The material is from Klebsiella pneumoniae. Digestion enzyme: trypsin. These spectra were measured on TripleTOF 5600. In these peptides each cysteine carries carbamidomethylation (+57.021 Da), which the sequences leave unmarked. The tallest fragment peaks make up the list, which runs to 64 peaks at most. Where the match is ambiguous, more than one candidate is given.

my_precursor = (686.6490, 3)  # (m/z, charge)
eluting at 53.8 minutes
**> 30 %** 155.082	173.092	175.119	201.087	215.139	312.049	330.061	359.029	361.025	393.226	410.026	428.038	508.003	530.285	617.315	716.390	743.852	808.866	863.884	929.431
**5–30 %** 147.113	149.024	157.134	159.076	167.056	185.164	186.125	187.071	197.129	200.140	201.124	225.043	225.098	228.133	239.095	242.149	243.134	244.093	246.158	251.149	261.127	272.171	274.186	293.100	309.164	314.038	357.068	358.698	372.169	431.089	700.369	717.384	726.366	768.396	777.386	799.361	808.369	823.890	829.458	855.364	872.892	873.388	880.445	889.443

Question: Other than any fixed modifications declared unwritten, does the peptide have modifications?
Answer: Yes, it bears phosphorylation on Y6.

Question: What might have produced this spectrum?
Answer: AELEEY(+79.97)REELVSHFAR, confident, 99%

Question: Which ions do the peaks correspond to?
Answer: 175.119 y1; 246.158 y2; 393.226 y3; 530.285 y4; 617.315 y5; 309.164 y5^2+; 716.390 y6; 358.698 y6^2+; 829.458 y7; 743.852 y11^2+; 808.369 y12^2+; 872.892 y13^2+; 929.431 y14^2+; 201.087 b2; 799.361 y12-H2O^2+; 863.884 y13-H2O^2+; 173.092 a2; 215.139 int(EL-CO); 225.098 int(SH); 243.134 int(EL); 372.169 int(SHF); 808.866 y12^2+ 13C; 873.388 y13^2+ 13C

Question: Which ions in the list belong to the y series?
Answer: y1, y2, y3, y4, y5, y6, y7, y11, y12, y13 and y14.

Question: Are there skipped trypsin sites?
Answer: The sequence shows 1: after R7.

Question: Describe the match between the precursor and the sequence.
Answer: The calculated m/z is 686.6491, so the error is -0.2 ppm.